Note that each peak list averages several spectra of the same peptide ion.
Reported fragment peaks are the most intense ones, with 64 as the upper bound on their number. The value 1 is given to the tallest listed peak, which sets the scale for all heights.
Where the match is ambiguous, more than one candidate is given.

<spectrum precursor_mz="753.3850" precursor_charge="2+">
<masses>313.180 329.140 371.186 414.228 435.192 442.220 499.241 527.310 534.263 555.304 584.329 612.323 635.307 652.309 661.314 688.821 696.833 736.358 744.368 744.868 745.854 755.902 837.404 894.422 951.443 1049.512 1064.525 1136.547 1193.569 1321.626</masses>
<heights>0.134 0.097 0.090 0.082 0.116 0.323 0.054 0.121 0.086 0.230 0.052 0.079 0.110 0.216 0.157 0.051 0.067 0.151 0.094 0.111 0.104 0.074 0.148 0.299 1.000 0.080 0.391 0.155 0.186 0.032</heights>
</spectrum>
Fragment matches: y3 +MER at 435.192, y4 +V at 534.263, y5 +T at 635.307, y6 +T at 736.358, y7 +T at 837.404, y8 +G at 894.422, y9 +G at 951.443, y10 +L at 1064.525, y11 +E at 1193.569, y12 +Q at 1321.626, y12++ at 661.314, y13++ +A at 696.833, b3 +IAQ at 313.180, b4 +E at 442.220, b5 +L at 555.304, b6 +G at 612.323, b7-NH3 at 652.309, a4 at 414.228, a5 at 527.310, a6 at 584.329, parent-H2O++ at 744.368, parent-NH3++ at 744.868, int. AQE at 329.140, int. QEL at 371.186
Plausible peptides: {"IAQELGGTTTVMER": "confident, 99%"}
Modified residues: none | Monoisotopic mass: 1504.7555 Da | Residues the ladder does not order: M12-R14

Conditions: Sample source (organism): Zea mays. These are CID spectra.